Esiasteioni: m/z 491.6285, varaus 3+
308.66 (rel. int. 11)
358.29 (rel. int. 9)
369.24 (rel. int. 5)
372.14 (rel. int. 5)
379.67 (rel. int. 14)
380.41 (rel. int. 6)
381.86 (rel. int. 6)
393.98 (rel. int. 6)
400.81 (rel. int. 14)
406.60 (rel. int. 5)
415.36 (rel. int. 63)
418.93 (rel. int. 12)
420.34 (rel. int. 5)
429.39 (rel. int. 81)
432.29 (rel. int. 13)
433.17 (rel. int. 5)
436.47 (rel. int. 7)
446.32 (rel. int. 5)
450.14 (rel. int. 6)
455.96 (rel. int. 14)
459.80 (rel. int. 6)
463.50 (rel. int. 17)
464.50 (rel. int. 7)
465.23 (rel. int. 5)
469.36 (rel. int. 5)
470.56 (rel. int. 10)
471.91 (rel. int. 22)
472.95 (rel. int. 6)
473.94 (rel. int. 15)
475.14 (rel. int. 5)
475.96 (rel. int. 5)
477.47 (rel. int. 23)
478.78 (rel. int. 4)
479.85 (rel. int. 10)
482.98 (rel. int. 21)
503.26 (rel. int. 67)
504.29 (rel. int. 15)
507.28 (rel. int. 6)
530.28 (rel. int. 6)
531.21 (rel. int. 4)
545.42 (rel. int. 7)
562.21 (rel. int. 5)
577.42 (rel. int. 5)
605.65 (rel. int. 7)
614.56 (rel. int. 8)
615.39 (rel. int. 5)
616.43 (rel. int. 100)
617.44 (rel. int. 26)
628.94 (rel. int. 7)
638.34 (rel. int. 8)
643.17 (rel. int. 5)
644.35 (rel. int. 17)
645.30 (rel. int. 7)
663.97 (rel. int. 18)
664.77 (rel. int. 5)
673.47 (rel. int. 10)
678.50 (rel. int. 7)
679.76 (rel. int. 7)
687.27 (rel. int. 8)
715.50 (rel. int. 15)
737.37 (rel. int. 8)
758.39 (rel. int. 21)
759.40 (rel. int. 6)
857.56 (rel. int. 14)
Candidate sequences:
#1 KM(ox)LVGVNVLADAVK (0.99)
Modified residues: oxidation on M2
Molecular formula: C65H117N17O19S
Calculated mass: 1471.8432 Da
Precursor error: +13.9 ppm
Intensity explained: 58%
Observed mass: 1471.864 Da
Order taken from the database: K1-G5, D11-K14
Peak labels:
- 616.43: y6
- 429.39: b8++
- 503.26: y5
- 415.36: y8++
- 617.44: y6 isotope
- 758.39: b7
- 663.97: b13++ or y13-H2O++
- 644.35: b6
- 504.29: y5 isotope
- 715.50: y7
- 379.67: b7++
- 857.56: b8
- 455.96: y9-H2O++
- 432.29: y4
- 358.29: y7++
- 645.30: b6 isotope
- 545.42: b5
- 759.40: b7 isotope

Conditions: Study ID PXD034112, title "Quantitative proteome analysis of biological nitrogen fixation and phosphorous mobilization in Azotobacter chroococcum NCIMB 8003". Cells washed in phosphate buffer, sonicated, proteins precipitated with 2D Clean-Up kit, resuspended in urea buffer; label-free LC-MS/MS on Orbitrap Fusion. Sample details: organism: Azotobacter chroococcum; strain: NCIMB 8003; material: cells. Digestion enzyme: trypsin. Data were collected with CID fragmentation on Orbitrap Fusion. Fragment tolerance: 0.5 m/z.